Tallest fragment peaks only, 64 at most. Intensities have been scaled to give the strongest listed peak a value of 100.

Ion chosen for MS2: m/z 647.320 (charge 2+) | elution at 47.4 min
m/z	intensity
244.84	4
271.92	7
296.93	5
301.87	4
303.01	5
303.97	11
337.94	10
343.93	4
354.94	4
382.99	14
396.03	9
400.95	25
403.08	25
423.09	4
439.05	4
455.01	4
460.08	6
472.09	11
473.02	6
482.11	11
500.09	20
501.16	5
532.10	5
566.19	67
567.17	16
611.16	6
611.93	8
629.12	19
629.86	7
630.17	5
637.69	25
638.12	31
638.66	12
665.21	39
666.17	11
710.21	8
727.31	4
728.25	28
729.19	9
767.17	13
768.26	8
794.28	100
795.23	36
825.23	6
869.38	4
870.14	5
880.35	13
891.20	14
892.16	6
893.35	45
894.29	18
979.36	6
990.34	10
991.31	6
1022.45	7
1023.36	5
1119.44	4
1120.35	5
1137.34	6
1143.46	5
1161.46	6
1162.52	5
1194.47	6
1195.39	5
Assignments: y2 +ER at 303.97, y3 +V at 403.08, y4 +Y at 566.19, y5 +V at 665.21, y6 +E at 794.28, y7 +V at 893.35, y8 +E at 1022.45, y9 +D at 1137.34, y10 +G at 1194.47, b3 +VGD at 271.92, b4 +E at 400.95, b5 +V at 500.09, b6 +E at 629.12, b7 +V at 728.25, b8 +Y at 891.20, b9 +V at 990.34, y9-NH3 at 1120.35, b4-H2O at 382.99, b5-H2O at 482.11, b6-H2O at 611.16, b7-H2O at 710.21, a5 at 472.09, p-H2O 2+ at 638.12, b5 iso1 at 501.16, y4 iso1 at 567.17, y5 iso1 at 666.17, b7 iso1 at 729.19, y6 iso1 at 795.23, b8 iso1 at 892.16, y7 iso1 at 894.29, b9 iso1 at 991.31, y8 iso1 at 1023.36, y10 iso1 at 1195.39
Likeliest peptide: VGDEVEVYVER
Match confidence: confident
Monoisotopic mass: 1292.6248 Da
Intensity explained: 75%
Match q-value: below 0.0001
Order not shown by the fragments: E10-R11

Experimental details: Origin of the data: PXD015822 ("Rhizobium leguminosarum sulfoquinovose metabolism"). The origin of the sample is Rhizobium cf. leguminosarum. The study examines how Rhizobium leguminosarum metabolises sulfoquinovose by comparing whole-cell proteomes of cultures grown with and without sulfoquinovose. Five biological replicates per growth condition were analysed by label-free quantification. Sample details: material: whole cell lysate; treatment: sulfoquinovose. Enzymatic digestion was performed using trypsin. Spectra were recorded on LTQ Orbitrap Elite using CID fragmentation. Fragment m/z values are accurate only to about 0.5.